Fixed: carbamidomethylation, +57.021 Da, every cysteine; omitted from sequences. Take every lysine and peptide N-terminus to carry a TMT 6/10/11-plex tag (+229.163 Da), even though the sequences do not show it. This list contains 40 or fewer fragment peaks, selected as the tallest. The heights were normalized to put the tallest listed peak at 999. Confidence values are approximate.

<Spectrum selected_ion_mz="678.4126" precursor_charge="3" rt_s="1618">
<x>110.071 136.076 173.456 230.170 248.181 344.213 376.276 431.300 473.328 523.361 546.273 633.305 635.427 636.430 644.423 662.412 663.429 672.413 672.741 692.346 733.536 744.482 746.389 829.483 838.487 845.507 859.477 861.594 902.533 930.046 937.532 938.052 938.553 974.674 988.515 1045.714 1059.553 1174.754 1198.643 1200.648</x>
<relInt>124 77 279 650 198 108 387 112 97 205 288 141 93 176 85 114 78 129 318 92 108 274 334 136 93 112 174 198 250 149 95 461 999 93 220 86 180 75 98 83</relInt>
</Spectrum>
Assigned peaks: 376.276 is y1, 733.536 is y2, 861.594 is y3, 431.300 is y3(2+), 974.674 is y4, 1045.714 is y5, 523.361 is y5(2+), 1174.754 is y6, 644.423 is y7(2+), 744.482 is y9(2+), 845.507 is y11(2+), 344.213 is b1, 546.273 is b3, 633.305 is b4, 746.389 is b5, 859.477 is b6, 988.515 is b7, 1059.553 is b8, 829.483 is b11(2+), 672.413 is prec-H2O(3+), 672.741 is prec-NH3(3+), 230.170 is cleaved tag
Putative peptide: NSDSILEAIQKK (0.99)
Modified residues: only the fixed ones | Calculated monoisotopic mass: 2032.2137 Da | Explained intensity: 55% | Bond coverage: 10 of 11 | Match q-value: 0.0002 | Protein: NADH dehydrogenase [ubiquinone] flavoprotein 2, mitochondrial (NDUFV2, P19404)

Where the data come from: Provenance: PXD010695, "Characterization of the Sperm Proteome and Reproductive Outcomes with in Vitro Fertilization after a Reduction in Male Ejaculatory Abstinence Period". Source species: Homo sapiens. Experimental condition: material: sperm from semen; clinical group: normal. Peptides were produced with trypsin as the protease. Fragmentation was carried out by HCD, with Orbitrap Fusion as the instrument.